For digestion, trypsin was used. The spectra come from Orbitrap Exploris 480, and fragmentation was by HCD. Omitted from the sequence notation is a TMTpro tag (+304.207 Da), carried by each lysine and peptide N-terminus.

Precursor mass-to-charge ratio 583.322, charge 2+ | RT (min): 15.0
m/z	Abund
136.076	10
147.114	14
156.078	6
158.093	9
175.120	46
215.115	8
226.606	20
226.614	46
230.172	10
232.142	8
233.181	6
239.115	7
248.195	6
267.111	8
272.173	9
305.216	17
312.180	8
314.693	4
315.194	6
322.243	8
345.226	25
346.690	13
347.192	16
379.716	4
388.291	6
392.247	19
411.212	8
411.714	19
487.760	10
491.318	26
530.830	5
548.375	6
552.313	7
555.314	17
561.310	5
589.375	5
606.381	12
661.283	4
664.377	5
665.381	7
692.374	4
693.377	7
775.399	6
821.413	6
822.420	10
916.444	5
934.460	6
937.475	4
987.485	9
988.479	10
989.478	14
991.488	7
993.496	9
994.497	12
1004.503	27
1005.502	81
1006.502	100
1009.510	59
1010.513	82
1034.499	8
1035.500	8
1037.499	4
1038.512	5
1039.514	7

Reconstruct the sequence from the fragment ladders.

The neutral mass is 1164.629 Da for the 2+ precursor at m/z 583.322.

y series, reading in from the C-terminus, initial value water plus a proton (19.018):
y1 175.120: +156.102 = R
y2 232.142: +57.022 = G
y3 345.226: +113.084 = L/I
From the final y ion to the full peptide (MH+): 820.41 = residues left unassigned

Reading from the N-terminal end, the b series starts at a proton (1.007):
b1 392.247: +391.240 = S with the terminal +304.21
b2 555.314: +163.067 = Y
b3 692.374: +137.060 = H
b4 821.413: +129.039 = E
Delta mass, final b ion to full peptide (MH+ minus water): 326.21 = residues left unassigned

Answer: the peptide is SYHEIGR, with calculated mass 1164.621 Da. Note that the steps do not separate L from I.

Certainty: confident
Annotation:
* 175.120 = y1
* 232.142 = y2
* 345.226 = y3
* 392.247 = b1
* 555.314 = b2
* 692.374 = b3
* 821.413 = b4
* 411.212 = b4++
* 158.093 = y1-NH3
* 215.115 = y2-NH3
* 664.377 = a3
* 136.076 = imm Y
* 305.216 = tag ion